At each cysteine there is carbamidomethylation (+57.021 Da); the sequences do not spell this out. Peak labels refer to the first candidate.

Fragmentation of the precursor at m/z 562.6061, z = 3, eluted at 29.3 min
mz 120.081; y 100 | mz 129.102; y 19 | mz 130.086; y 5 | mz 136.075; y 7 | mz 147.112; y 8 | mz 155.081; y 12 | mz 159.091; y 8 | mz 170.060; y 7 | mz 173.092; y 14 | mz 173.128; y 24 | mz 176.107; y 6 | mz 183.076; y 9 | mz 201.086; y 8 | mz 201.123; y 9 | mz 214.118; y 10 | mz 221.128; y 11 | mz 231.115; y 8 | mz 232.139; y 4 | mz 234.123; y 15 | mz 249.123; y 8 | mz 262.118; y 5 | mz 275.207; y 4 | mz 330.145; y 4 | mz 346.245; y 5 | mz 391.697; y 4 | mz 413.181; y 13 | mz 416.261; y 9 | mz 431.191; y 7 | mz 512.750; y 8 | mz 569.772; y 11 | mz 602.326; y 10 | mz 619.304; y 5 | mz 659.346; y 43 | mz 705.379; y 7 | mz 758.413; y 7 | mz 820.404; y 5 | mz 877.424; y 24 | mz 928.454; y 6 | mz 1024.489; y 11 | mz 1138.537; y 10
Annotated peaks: 147.112 is y1 | 275.207 is y2 | 346.245 is y3 | 705.379 is y6 | 820.404 is y7 | 877.424 is y8 | 1024.489 is y9 | 512.750 is y9^2 | 1138.537 is y10 | 569.772 is y10^2 | 619.304 is y11^2 | 201.086 is b2 | 129.102 is y1-18 | 130.086 is y1-17 | 183.076 is b2-18 | 330.145 is b3-18 | 431.191 is b4-18 | 173.092 is a2 | 173.128 is TV-28 internal | 201.123 is TV internal | 214.118 is VN internal | 221.128 is FT-28 internal | 234.123 is NF-28 internal | 249.123 is FT internal | 262.118 is NF internal | 120.081 is imm. F
Top hit: EAFTVNFGDTEEAKK
Match probability: 99%
Runners-up: nothing close
Mods: none | Calculated monoisotopic mass: 1684.7944 Da | Bond coverage: 10 of 14 | Protein's organism: Homo sapiens
Likely also present: WGKVNVDEVGGEALGR (3+), giving 232.139 is y2 | 416.261 is y4 | 602.326 is y6 | 659.346 is y7 | 758.413 is y8 | 928.454 is b8

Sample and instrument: The biological source of the sample is Homo sapiens. Recorded for this sample: material: urine; clinical group: healthy; extract: protein fraction (ultrafiltration retentate, digested); fraction: fraction 6; method: LC-MS/MS, Q Exactive. Precursor fragmentation: HCD.